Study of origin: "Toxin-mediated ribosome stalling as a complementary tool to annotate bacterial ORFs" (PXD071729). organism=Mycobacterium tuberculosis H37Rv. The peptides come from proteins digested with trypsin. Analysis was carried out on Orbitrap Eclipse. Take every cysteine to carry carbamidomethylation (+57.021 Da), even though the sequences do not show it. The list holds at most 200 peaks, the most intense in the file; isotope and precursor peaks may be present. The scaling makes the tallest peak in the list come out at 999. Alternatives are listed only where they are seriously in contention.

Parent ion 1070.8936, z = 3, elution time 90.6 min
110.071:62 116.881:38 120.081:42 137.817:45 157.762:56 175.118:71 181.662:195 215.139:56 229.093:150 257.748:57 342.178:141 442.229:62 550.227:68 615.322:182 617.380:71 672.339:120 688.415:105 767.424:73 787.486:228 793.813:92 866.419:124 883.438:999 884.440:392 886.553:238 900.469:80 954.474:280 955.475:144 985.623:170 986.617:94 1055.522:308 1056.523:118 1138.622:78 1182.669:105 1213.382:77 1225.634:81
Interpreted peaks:
- 175.118: y1
- 615.322: y5
- 672.339: y6
- 883.438: y8
- 442.229: y8++
- 954.474: y9
- 1055.522: y10
- 1225.634: y12
- 617.380: b6
- 688.415: b7
- 787.486: b8
- 886.553: b9
- 985.623: b10
- 866.419: y8-NH3
- 215.139: internal-LT
- 342.178: internal-VNQ
- 110.071: H immonium
- 884.440: y8 isotope
- 955.475: y9 isotope
- 1056.523: y10 isotope
Proposed peptide: LGHPVLAVVVGSAVNQDGASNGLTAPNGPSQQR
ID confidence: probable, 90%
Mods: none
Molecular formula: C136H224N44O46
Precursor error: +1.5 ppm
Explained intensity: 76%
Bond coverage: 12 of 32
Protein match: Mycoketide-CoA synthase (pks12, I6XD69)
Organism: Mycobacterium tuberculosis
Measured neutral mass: 3209.659 Da